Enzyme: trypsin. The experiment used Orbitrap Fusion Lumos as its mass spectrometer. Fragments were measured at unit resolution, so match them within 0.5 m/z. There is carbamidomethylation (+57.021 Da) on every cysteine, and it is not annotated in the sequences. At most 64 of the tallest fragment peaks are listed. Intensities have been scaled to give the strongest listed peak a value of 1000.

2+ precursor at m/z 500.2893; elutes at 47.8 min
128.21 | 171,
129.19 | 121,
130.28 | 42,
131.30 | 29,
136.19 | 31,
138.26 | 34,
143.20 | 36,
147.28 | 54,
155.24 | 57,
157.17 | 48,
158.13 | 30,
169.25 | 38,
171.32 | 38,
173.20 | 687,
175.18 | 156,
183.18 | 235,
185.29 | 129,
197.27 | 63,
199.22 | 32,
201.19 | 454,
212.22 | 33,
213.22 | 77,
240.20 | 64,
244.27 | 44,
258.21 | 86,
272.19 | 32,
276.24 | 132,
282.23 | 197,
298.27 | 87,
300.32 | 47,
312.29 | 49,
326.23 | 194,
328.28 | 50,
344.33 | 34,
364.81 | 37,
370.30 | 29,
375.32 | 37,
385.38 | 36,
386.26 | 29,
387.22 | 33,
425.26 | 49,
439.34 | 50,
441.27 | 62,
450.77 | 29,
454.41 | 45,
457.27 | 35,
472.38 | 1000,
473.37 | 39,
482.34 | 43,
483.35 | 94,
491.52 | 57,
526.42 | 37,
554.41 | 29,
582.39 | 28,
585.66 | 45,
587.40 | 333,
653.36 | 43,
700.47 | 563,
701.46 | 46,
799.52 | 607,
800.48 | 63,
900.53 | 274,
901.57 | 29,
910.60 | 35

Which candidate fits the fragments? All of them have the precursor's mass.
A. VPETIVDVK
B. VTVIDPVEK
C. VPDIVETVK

B (VTVIDPVEK). Ion matches (b and y): 5 for A, 11 for B and 8 for C.

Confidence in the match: confident
Interpreted peaks:
- y(1), 147.28
- a(2), 173.20
- b(2)-H2O, 183.18
- b(2), 201.19
- y(2)-H2O, 258.21
- a(3), 272.19
- y(2), 276.24
- b(3)-H2O, 282.23
- b(3), 300.32
- y(3), 375.32
- a(4), 385.38
- y(4)-H2O, 454.41
- y(4), 472.38
- y(4) isotope, 473.37
- y(5), 587.40
- y(6), 700.47
- y(6) isotope, 701.46
- y(7), 799.52
- y(7) isotope, 800.48
- y(8), 900.53
- y(8) isotope, 901.57